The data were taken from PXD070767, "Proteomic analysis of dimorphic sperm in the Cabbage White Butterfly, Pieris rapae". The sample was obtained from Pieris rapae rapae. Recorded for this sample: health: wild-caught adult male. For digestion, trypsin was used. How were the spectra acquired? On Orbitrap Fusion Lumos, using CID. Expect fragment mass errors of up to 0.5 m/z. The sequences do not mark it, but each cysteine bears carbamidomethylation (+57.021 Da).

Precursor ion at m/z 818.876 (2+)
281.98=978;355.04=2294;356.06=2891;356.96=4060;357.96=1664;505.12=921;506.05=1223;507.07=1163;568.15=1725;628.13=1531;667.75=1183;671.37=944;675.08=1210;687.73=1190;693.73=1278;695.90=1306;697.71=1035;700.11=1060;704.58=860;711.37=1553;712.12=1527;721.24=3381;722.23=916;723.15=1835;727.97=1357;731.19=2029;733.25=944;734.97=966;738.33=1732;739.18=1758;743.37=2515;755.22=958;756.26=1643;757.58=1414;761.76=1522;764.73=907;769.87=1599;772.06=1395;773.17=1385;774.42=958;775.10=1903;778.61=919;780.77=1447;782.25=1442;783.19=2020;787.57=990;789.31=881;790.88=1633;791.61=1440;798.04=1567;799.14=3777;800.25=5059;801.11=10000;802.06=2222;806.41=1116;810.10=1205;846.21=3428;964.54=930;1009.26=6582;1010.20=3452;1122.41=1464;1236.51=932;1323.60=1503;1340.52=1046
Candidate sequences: {"ITVSNLYDYRDYD": "toss-up", "ITVSNIYDYRDYD": "toss-up"}
I/L variants: identical fragment masses.
Fragment assignments for the leading candidate:
mz,ion
568.15,y4
731.19,y5 +Y
846.21,y6 +D
1009.26,y7 +Y
505.12,y7^2+
1122.41,y8 +L
1236.51,y9 +N
628.13,b6
1340.52,b11
1323.60,y10 or b11-NH3
810.10,parent-H2O^2+
1010.20,y7 13C